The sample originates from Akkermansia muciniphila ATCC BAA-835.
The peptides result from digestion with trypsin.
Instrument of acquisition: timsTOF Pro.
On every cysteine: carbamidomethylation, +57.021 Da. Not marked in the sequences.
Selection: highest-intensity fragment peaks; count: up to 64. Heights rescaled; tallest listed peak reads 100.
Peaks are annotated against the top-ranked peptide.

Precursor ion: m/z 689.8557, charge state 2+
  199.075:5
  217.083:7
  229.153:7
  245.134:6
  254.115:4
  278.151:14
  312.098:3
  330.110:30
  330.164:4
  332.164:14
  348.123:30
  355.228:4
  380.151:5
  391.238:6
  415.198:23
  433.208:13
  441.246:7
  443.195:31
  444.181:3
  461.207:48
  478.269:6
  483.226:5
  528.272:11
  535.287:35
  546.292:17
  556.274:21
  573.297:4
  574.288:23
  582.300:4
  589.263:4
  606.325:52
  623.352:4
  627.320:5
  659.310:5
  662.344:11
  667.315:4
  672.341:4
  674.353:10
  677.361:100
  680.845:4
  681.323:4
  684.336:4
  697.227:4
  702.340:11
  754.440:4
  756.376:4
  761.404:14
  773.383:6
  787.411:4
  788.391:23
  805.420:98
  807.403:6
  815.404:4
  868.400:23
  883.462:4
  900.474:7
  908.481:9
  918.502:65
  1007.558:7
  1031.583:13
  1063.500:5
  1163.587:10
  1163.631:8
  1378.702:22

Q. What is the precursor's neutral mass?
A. Computed: 1377.697 Da. Method: (m/z − 1.00728) × 2.

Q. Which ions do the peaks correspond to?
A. b2-H2O 199.08; b2 217.08; y2 278.15; b3-H2O 330.11; int. SML 332.16; b3 348.12; y3 391.24; a4 433.21; b4-H2O 443.20; b4 461.21; y4 478.27; y5 535.29; a5 546.29; b5-H2O 556.27; y11-NH3^2 573.30; b5 574.29; y6 606.33; a6 674.35; y7 677.36; precursor-H2O^2 680.85; b6-H2O 684.34; b6 702.34; b7 773.38; y8-H2O 787.41; y8-NH3 788.39; y8 805.42; y9 918.50; y10 1031.58; precursor 1378.70

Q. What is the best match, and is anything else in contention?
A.
1. ESMLLQAAGSIMK | almost certain

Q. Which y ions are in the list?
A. y2, y3, y4, y5, y6, y7, y8, y9 and y10.

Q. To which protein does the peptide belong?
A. TPM domain-containing protein (Amuc_1024, B2UQW5), residues 159 to 171.

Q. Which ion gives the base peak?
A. What appears at m/z 677.361 is y7, namely the last 7 residues (AAGSIMK), charge 1+.